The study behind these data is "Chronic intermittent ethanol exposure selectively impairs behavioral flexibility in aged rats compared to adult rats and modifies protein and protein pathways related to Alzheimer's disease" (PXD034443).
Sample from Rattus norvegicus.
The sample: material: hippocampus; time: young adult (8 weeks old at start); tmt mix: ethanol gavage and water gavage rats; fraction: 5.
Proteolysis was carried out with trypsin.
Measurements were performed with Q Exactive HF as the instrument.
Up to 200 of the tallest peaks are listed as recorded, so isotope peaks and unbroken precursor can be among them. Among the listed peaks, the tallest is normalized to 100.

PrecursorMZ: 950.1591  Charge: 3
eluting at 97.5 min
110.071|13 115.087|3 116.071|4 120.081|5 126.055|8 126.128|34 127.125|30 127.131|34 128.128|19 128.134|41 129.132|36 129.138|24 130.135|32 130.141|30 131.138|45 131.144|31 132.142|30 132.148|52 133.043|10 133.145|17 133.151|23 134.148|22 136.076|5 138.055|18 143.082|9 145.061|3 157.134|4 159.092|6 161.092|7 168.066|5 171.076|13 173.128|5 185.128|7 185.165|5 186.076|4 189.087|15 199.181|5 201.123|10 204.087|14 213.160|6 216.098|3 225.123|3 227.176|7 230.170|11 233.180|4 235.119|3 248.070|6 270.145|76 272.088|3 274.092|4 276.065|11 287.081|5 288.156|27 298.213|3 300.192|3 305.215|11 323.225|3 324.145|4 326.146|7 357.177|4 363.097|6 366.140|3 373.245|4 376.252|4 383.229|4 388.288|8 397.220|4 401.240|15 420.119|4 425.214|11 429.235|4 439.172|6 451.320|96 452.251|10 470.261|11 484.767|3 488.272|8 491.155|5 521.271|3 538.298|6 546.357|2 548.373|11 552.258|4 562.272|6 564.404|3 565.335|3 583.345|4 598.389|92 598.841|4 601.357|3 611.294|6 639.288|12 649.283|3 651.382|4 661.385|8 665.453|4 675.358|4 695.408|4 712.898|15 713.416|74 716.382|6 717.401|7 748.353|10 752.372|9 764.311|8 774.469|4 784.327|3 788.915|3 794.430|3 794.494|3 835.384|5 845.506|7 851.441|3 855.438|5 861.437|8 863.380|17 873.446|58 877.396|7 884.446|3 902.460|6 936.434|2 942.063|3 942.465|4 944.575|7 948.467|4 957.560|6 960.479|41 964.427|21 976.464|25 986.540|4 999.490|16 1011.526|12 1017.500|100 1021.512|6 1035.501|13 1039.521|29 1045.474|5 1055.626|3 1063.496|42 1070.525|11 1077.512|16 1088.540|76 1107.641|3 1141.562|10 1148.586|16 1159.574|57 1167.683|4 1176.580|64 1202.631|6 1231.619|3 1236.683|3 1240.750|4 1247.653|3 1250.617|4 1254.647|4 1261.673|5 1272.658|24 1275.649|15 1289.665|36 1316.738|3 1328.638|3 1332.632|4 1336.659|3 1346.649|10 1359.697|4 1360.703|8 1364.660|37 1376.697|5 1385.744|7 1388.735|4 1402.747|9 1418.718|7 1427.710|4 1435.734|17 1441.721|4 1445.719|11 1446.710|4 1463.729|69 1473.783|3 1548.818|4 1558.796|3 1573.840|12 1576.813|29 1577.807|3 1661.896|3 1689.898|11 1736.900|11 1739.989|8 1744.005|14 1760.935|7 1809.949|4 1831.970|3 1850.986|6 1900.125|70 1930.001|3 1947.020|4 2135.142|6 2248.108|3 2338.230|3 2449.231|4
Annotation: 1017.500: y6+; 451.320: y1+; 598.389: y2+; 270.145: b3-H2O+; 1088.540: y7+; 713.416: y3+; 1463.729: b13+; 873.446: y4+; 1159.574: y8+; 132.148: reporter; 131.138: reporter; 960.479: y5+; 128.134: reporter; 1364.660: b12+; 129.132: reporter; 127.131: reporter; 126.128: reporter; 130.135: reporter; 131.144: reporter; 132.142: reporter; 127.125: reporter; 130.141: reporter; 1576.813: b14+; 1039.521: b9+; 288.156: b3+; 1272.658: y9+; 129.138: reporter; 133.151: reporter; 134.148: reporter; 128.128: reporter; 133.145: reporter; 1435.734: a13+; 999.490: y6-H2O+; 401.240: b4+; 189.087: b2+; 110.071: imm(H); 171.076: b2-H2O+; 1011.526: a9+; 1445.719: b13-H2O+; 470.261: b5-H2O+; 1689.898: b15+; 425.214: internal-PNNV; 305.215: cleaved tag; 1070.525: y7-H2O+; 276.065: internal-C(cam)D; 1141.562: y8-H2O+; 1346.649: b12-H2O+; 133.043: imm(C(cam)); 201.123: internal-TV; 143.082: internal-AA; 488.272: b5+; 1385.744: y10+; 185.128: internal-LA; 1760.935: b16+; 326.146: internal-PNN; 161.092: a2+; 227.176: internal-LL; 538.298: internal-PNNVL; 716.382: b7+; 213.160: internal-VL; 363.097: internal-SC(cam)D; 248.070: internal-SC(cam); 902.460: b8+; 1021.512: b9-H2O+; 439.172: internal-DWH; 159.092: imm(W); 173.128: internal-TV-CO; 185.165: internal-VL-CO; 855.438: y4-H2O+; 120.081: imm(F); 199.181: internal-LL-CO; 373.245: a4+; 420.119: internal-GSC(cam)D; 583.345: b6-H2O+; 383.229: b4-H2O+; 1809.949: y14+; 1250.617: b11+; 157.134: internal-LA-CO; 429.235: internal-LSLD; 1947.020: y15+; 695.408: y3-H2O+; 651.382: internal-PNNVLL; 1254.647: y9-H2O+; 324.145: internal-WH; 942.465: y5-H2O+; 1548.818: a14+; 552.258: internal-LDWH; 601.357: b6+; 300.192: internal-VLS; 145.061: internal-GS; 298.213: internal-LLA; 1577.807: b14+ iso1; 884.446: b8-H2O+; 216.098: internal-AGS; 1661.896: a15+; 2248.108: y17+; 115.087: internal-AA-CO; 1336.659: a12+; 1831.970: b17+; 235.119: internal-HP; 788.915: b14++; 1558.796: b14-H2O+
Hits: {"STVLSLDWHPNNVLLAAGSC(cam)DFK(tmtpro)": "firm, 99%"}
Formula: C121[13C]7H199N31[15N]2O38S
Calculated monoisotopic mass: 2847.4550 Da
Precursor mass error: +0.2 ppm
Intensity explained: 69%
Backbone bonds with an ion: 20 of 22
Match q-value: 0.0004
Measured neutral mass: 2847.455 Da
Order not shown by the fragments: S1-T2, P10-N11